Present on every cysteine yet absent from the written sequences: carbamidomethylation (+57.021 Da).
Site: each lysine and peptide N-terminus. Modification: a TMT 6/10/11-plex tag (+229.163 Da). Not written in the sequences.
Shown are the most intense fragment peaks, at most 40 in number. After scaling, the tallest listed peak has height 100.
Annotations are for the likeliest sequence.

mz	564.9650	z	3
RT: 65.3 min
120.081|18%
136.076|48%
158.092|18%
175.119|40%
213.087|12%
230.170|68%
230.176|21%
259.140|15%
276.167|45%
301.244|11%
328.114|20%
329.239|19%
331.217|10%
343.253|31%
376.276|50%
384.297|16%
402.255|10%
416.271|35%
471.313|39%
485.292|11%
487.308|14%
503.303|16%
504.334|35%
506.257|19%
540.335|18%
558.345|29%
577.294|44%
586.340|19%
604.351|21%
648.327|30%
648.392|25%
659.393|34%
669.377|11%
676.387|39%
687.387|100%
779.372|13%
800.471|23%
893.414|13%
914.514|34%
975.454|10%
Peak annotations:
y(1)+ +R: 175.12
y(2)+ +T: 276.17
y(4)+ +TE: 506.26
y(5)+ +A: 577.29
y(6)+ +A: 648.33
y(7)+ +M: 779.37
y(8)+ +N: 893.41
b(1)+ +L: 343.25
b(2)+ +Q: 471.31
b(3)+ +S: 558.35
b(4)+ +E: 687.39
b(5)+ +I: 800.47
b(6)+ +N: 914.51
y(1)-NH3+: 158.09
y(2)-NH3+: 259.14
b(3)-H2O+: 540.34
b(4)-H2O+: 669.38
a(4)+: 659.39
intact tag: 230.17
Ranked matches:
1. LQSEINMAATETR, probability 0.99
Modifications: only the fixed ones; Mass error: +1.0 ppm; Matched intensity: 57%; Bond coverage: 11 of 12; Species: Homo sapiens; Neutral mass: 1691.873 Da; Order not shown by the fragments: T10-E11

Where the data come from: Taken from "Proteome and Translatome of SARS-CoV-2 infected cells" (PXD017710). The sample comes from Homo sapiens. Conditions of this sample: run type: fraction series; material: cells; fraction: 3. Peptides were produced with trypsin as the protease. How were the spectra acquired? On Q Exactive HF, using HCD.